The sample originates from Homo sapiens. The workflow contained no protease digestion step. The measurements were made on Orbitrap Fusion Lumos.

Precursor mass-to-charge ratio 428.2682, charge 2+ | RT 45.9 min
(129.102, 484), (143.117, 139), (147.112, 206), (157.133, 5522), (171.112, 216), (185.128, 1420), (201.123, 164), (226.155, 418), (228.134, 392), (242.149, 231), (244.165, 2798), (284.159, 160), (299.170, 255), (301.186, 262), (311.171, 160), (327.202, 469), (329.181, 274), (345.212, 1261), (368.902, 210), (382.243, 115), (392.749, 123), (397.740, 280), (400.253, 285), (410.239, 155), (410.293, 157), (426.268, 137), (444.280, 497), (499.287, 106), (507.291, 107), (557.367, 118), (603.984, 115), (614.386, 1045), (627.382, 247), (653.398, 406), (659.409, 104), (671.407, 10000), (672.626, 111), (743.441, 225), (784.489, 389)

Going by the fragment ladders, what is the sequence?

With a charge of 2+, the precursor at m/z 428.2682 amounts to 854.522 Da as a neutral molecule.

y series, read from the C-terminus, starting from water plus a proton (19.018):
y1 147.112: +128.094 = K
y2 244.165: +97.053 = P
y3 345.212: +101.047 = T
y4 444.280: +99.068 = V
y5 557.367: +113.087 = L/I
y6 614.386: +57.019 = G
y7 671.407: +57.021 = G
y8 784.489: +113.082 = L/I
From the last y ion up to MH+: 71.04 = A

b ladder from the N-terminus, baseline proton = 1.007:
b2 185.128: +184.121 = possibly A + L/I
b3 242.149: +57.021 = G
b4 299.170: +57.021 = G

The match is the peptide ALGGIVTPK. Its calculated mass is 854.523 Da. These steps cannot tell L from I.

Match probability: 99%
Peak identities: 671.407: y(7), 157.133: a(2), 244.165: y(2), 185.128: b(2), 345.212: y(3), 614.386: y(6), 444.280: y(4), 129.102: y(1)-H2O, 327.202: y(3)-H2O, 226.155: y(2)-H2O, 653.398: y(7)-H2O, 228.134: int(LGG), 784.489: y(8), 299.170: b(4), 242.149: b(3), 171.112: int(LG), 147.112: y(1), 201.123: int(VT), 143.117: int(LG-CO), 426.268: y(4)-H2O, 392.749: y(8)++, 557.367: y(5)